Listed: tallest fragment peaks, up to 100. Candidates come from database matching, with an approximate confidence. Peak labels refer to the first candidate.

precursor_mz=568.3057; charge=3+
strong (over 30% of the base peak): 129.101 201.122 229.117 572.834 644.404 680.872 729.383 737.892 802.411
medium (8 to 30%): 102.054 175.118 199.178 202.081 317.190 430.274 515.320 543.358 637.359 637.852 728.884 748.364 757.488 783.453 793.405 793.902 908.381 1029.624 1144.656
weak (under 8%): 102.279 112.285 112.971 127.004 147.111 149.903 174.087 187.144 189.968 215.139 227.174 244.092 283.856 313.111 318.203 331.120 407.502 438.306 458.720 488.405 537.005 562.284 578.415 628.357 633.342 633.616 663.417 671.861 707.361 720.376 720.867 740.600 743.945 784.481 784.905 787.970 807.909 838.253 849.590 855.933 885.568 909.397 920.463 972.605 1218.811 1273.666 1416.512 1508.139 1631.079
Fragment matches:
ion	m/z
y1	175.118
y3	317.190
y4	430.274
y5	543.358
y6	644.404
y7	757.488
y9	972.605
y10	1029.624
y10^2	515.320
y11	1144.656
y11^2	572.834
y12^2	637.359
y13^2	680.872
y14^2	737.892
y15^2	802.411
b2	229.117
y13-H2O^2	671.861
y14-H2O^2	728.884
y15-H2O^2	793.405
y15-NH3^2	793.902
b14-H2O^2	720.376
b14-NH3^2	720.867
a2	201.122
internal NS-CO	174.087
internal LT-CO	187.144
internal IL-CO	199.178
internal NS	202.081
internal LT	215.139
internal IL	227.174
internal EN	244.092
internal ENS-H2O	313.111
internal ENS	331.120
E immonium	102.054
Candidates, best first:
- VENSEN[Deamidated]GSKLTILAAR (very strong, 99%)
Modifications: deamidation on N6
Calculated mass: 1701.8897 Da
Precursor mass error: +3.3 ppm
Bonds covered: 13 of 15
Residues whose order the peaks leave open: S8-K9

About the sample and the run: The biological source of the sample is Homo sapiens. For digestion, trypsin was used. The fragmentation method was HCD.